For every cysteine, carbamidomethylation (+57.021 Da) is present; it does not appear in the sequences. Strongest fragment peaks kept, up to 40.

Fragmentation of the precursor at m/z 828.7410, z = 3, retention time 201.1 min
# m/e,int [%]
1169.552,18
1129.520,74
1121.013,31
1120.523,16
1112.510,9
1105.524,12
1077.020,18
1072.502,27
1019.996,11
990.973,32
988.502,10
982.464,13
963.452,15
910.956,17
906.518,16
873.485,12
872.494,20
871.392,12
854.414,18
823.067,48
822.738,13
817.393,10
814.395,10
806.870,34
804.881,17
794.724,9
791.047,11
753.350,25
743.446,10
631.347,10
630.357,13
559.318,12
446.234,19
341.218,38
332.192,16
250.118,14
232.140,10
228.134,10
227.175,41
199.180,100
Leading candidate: LINYCLVTGGTGPLDELAINGQK plus a calcium ion in place of two protons (+37.947 Da), site not determined, probability 90%
Ion assignments:
199.180  a2
227.175  b2
228.134  internal-IN
332.192  y3
341.218  b3
446.234  y4
559.318  y5
630.357  y6
743.446  y7
753.350  y21^3
791.047  y22^3
804.881  y16^2
822.738  precursor-H2O^3
823.067  precursor-NH3^3
854.414  y17^2
910.956  y18^2
982.464  y19-NH3^2
990.973  y19^2
1072.502  y20^2
1120.523  y10-H2O
1121.013  y21-NH3^2
1129.520  y21^2

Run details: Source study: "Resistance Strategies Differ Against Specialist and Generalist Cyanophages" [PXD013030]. Experimental condition: organism: Synechococcus; treatment: cyanophage infection. The proteins had been digested by trypsin. Acquisition details: instrument Q Exactive, fragmentation HCD.